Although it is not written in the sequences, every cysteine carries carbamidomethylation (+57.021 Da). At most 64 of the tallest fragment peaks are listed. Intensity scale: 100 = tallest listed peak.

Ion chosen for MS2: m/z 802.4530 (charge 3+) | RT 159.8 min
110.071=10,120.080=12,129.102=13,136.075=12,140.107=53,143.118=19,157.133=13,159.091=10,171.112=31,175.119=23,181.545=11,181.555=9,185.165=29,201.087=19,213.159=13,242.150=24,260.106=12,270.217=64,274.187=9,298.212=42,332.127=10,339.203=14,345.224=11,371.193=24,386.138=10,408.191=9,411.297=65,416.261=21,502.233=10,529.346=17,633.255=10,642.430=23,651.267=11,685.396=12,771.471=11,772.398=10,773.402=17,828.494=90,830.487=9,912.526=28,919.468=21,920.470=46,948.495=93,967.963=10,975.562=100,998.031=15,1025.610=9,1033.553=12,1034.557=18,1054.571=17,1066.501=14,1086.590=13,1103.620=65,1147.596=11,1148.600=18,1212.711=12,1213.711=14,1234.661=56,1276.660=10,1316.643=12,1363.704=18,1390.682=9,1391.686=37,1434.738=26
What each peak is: y3+ +CTK = 408.191, y9+ = 1066.501, y11+ +HI = 1316.643, y16++ = 948.495, y17++ +V = 998.031, y18++ +L = 1054.571, b2+ +K[Propionyl]L = 298.212, b3+ +L = 411.297, y1-H2O+ = 129.102, a1+ = 157.133, a2+ = 270.217, int. PGK[Propionyl] = 339.203, immonium H = 110.071
Sequences that fit:
1. K[Propionyl]LLVPGK[Propionyl]IQHILCTGNLCTK - 40%
Observed mass: 2404.337 Da

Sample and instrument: Species in the dataset: Escherichia coli and Homo sapiens. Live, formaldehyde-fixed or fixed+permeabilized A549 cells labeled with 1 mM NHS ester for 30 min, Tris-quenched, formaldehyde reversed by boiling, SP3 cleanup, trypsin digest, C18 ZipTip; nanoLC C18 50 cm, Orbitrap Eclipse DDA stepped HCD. Sample details: strain: A549; material: cells; treatment: 4% formaldehyde fixation; dose: 1 mM labeling reagent; time: 30 min labeling; medium: Ham's F-12K with 10% FBS. Proteolytic enzyme: trypsin. Instrument and fragmentation method: Orbitrap Eclipse, HCD.